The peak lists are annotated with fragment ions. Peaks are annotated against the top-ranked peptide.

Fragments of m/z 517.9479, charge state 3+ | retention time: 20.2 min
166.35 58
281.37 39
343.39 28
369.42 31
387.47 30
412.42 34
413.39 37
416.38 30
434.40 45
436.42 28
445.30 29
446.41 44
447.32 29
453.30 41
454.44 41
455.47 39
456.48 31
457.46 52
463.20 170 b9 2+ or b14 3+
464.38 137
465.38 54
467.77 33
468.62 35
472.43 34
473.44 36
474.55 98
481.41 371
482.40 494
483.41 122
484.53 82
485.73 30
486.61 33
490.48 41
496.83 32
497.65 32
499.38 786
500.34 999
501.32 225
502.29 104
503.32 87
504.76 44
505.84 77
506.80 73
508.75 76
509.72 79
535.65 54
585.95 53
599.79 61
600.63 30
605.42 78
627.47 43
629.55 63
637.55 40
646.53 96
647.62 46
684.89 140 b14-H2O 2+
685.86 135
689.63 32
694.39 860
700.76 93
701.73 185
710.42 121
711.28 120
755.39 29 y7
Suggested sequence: VKNLGTIAKSGTSEF - fairly high
Molecular formula: C68H114N18O23 | Mass error: -5.5 ppm | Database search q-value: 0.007 | Protein's organism: Homo sapiens | Neutral mass: 1550.822 Da | Order not shown by the fragments: V1-A8, K9-F15

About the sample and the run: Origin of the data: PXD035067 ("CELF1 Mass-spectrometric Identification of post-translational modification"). Taxon: Homo sapiens. Recorded for this sample: strain: MCF-10A; material: cells, GFP-CELF1 immunoprecipitate gel band; genotype: overexpression of GFP-tagged wild-type CELF1; extract: chymotrypsin digest. Enzyme: chymotrypsin. Data were collected with CID fragmentation on Orbitrap Fusion Lumos. Fragment m/z values are accurate only to about 0.5.